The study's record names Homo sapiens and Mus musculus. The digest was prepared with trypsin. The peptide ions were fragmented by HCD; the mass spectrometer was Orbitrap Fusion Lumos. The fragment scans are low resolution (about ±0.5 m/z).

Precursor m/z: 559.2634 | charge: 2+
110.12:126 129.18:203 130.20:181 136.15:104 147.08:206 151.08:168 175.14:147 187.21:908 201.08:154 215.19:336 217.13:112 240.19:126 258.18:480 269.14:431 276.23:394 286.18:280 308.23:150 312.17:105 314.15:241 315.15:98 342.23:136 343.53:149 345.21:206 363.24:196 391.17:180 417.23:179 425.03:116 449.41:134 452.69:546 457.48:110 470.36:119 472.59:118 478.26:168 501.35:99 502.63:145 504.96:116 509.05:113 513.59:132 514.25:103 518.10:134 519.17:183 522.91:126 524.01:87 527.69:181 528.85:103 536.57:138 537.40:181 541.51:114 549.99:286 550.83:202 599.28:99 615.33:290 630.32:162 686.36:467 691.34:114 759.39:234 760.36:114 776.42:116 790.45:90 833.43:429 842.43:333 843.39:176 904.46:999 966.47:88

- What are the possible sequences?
    C(nem)IQEKDEK (0.99)

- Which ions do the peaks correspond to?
  * 129.18 = y1-H2O
* 147.08 = y1
* 201.08 = a1
* 258.18 = y2-H2O
* 276.23 = y2
* 314.15 = a2
* 342.23 = b2
* 391.17 = y3
* 470.36 = b3
* 519.17 = y4
* 599.28 = b4
* 630.32 = y5-H2O
* 759.39 = y6-NH3
* 760.36 = y6-NH3 M+1
* 776.42 = y6
* 842.43 = b6
* 843.39 = b6 M+1

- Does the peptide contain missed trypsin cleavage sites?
  Total missed: 1 (after K5).

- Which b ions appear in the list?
  b2, b3, b4 and b6.

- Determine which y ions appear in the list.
  y1, y2, y3, y4 and y6.